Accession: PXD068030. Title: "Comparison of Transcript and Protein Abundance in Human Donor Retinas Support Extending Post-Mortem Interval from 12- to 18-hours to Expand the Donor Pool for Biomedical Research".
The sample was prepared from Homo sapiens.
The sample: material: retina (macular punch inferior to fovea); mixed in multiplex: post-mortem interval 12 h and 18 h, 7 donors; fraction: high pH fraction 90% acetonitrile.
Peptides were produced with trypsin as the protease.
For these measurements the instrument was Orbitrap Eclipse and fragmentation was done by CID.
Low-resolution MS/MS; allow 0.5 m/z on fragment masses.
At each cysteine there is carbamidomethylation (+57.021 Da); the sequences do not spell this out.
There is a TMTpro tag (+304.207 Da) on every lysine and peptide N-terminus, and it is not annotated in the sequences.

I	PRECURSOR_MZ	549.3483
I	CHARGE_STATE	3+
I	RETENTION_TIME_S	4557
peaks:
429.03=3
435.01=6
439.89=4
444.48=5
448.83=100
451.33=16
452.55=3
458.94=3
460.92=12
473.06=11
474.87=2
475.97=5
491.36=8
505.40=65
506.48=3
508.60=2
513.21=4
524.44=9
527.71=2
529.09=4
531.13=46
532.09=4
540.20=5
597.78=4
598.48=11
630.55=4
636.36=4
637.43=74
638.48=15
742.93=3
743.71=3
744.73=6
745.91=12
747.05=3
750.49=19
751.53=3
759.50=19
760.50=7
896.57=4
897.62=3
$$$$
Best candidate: LLVEHIWK
Match probability: 99%
Modifications: only the fixed ones; Chemical formula: C67[13C]14H130N14[15N]4O17; Calculated mass: 1645.0212 Da; Matched intensity: 67%; From protein: Retinol-binding protein 3 (RBP3, P10745); Species: Homo sapiens; Stretches of unproven order: L1-V3
Peaks accounted for:
y4 2+ 444.48
b5 2+ 448.83
y1 451.33
b6 2+ 505.40
b7 2+ 598.48
b3 630.55
y2 637.43
y2 iso1 638.48
y3 750.49
y3 iso1 751.53
b4 759.50
b4 iso1 760.50
b5 896.57
b5 iso1 897.62